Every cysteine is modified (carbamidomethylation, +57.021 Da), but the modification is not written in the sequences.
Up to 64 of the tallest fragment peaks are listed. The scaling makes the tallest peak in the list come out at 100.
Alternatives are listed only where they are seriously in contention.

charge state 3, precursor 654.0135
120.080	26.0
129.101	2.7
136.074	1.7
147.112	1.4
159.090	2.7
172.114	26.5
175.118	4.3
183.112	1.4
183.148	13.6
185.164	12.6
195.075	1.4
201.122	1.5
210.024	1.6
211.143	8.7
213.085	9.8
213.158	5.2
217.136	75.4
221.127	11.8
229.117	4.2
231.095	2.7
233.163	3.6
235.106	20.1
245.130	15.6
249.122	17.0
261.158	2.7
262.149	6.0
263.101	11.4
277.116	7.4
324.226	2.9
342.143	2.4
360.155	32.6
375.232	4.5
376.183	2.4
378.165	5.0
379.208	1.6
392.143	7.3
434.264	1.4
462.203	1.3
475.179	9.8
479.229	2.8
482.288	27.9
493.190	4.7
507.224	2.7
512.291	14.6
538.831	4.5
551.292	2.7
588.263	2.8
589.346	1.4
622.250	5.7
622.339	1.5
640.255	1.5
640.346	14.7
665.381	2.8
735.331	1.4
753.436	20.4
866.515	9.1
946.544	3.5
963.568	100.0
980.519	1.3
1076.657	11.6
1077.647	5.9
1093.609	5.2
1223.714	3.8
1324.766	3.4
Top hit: MLDFETFLPILQHISR (prob. 0.99)
PTMs: none
Chemical formula: C91H142N22O24S
Calculated monoisotopic mass: 1959.0288 Da
Error: -5.2 ppm
Share of listed intensity explained: 85%
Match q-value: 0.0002
Protein: Myosin light chain 4 (MYL4, P12829)
Protein positions: 110-125
Species: Homo sapiens
Precursor neutral mass: 1959.019 Da
Order taken from the database: M1-L2
Fragment annotation:
120.080	26.0 <imm F>
129.101	2.7 <unknown>
136.074	1.7 <unknown>
147.112	1.4 <unknown>
159.090	2.7 <unknown>
172.114	26.5 <unknown>
175.118	4.3 <y1>
183.112	1.4 <int IS-H2O>
183.148	13.6 <int LP-CO>
185.164	12.6 <unknown>
195.075	1.4 <unknown>
201.122	1.5 <int IS>
210.024	1.6 <unknown>
211.143	8.7 <int LP>
213.085	9.8 <int ET-H2O>
213.158	5.2 <unknown>
217.136	75.4 <a2>
221.127	11.8 <int TF-CO>
229.117	4.2 <int LD>
231.095	2.7 <int ET>
233.163	3.6 <int FL-CO>
235.106	20.1 <int DF-CO>
245.130	15.6 <b2>
249.122	17.0 <int TF>
261.158	2.7 <int FL>
262.149	6.0 <y2>
263.101	11.4 <int DF>
277.116	7.4 <int FE>
324.226	2.9 <int LPI>
342.143	2.4 <b3-H2O>
360.155	32.6 <b3>
375.232	4.5 <y3>
376.183	2.4 <int LDF>
378.165	5.0 <int FET>
379.208	1.6 <int LQH>
392.143	7.3 <int DFE>
434.264	1.4 <unknown>
462.203	1.3 <unknown>
475.179	9.8 <unknown>
479.229	2.8 <a4>
482.288	27.9 <y8++>
493.190	4.7 <int DFET>
507.224	2.7 <b4>
512.291	14.6 <y4>
538.831	4.5 <y9++>
551.292	2.7 <unknown>
588.263	2.8 <unknown>
589.346	1.4 <int PILQH>
622.250	5.7 <unknown>
622.339	1.5 <y5-H2O>
640.255	1.5 <unknown>
640.346	14.7 <y5>
665.381	2.8 <unknown>
735.331	1.4 <unknown>
753.436	20.4 <y6>
866.515	9.1 <y7>
946.544	3.5 <y8-NH3>
963.568	100.0 <y8>
980.519	1.3 <precursor++>
1076.657	11.6 <y9>
1077.647	5.9 <unknown>
1093.609	5.2 <unknown>
1223.714	3.8 <y10>
1324.766	3.4 <y11>

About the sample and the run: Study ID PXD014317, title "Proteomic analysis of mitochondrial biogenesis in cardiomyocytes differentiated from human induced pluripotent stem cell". The study's record names Homo sapiens and Mus musculus. Peptides were produced with trypsin as the protease. Acquisition was done on Q Exactive.